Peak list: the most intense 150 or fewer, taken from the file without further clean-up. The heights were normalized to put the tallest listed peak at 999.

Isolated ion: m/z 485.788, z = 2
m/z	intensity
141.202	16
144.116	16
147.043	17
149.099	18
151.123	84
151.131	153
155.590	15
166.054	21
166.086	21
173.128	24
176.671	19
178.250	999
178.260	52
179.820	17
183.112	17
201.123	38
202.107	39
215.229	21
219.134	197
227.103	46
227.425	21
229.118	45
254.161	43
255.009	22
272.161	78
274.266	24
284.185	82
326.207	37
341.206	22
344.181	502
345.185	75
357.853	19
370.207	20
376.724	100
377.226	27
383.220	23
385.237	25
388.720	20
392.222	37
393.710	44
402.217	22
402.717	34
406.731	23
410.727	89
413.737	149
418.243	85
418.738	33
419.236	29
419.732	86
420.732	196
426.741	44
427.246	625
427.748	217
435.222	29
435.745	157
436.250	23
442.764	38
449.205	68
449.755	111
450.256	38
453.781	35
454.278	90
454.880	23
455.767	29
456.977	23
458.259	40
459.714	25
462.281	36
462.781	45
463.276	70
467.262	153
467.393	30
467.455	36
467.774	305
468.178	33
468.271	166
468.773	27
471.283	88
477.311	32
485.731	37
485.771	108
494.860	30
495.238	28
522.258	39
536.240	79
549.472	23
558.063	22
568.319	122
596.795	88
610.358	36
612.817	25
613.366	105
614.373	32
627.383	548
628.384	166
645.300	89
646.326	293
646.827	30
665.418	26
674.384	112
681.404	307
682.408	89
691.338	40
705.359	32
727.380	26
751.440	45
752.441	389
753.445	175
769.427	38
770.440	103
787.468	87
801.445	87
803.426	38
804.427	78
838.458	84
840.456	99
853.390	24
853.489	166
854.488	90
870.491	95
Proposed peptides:
- RPSLNIATV, 0.99
Modified residues: none
Elemental formula: C42H75N13O13
Monoisotopic mass: 969.5607 Da
Intensity explained: 28%
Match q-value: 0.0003
Neutral mass: 969.561 Da
Fragment matches:
- 201.123: y2-H2O
- 219.134: y2
- 254.161: b2
- 272.161: y3-H2O
- 341.206: b6++
- 376.724: b7++
- 377.226: b7++ 13C
- 418.243: b8-H2O++
- 418.738: b8-NH3++
- 419.236: b8-NH3++ 13C
- 427.246: b8++
- 427.748: b8++ 13C
- 454.278: b4
- 568.319: b5
- 681.404: b6
- 682.408: b6 13C
- 752.441: b7
- 753.445: b7 13C
- 853.489: b8
- 854.488: b8 13C

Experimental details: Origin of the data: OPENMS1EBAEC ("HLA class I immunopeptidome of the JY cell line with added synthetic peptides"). Species: Homo sapiens. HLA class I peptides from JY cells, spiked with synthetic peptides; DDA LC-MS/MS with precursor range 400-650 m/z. Experimental condition: strain: JY cell line. The peptides were not produced by a protease digestion step. Peptide fragmentation: CID.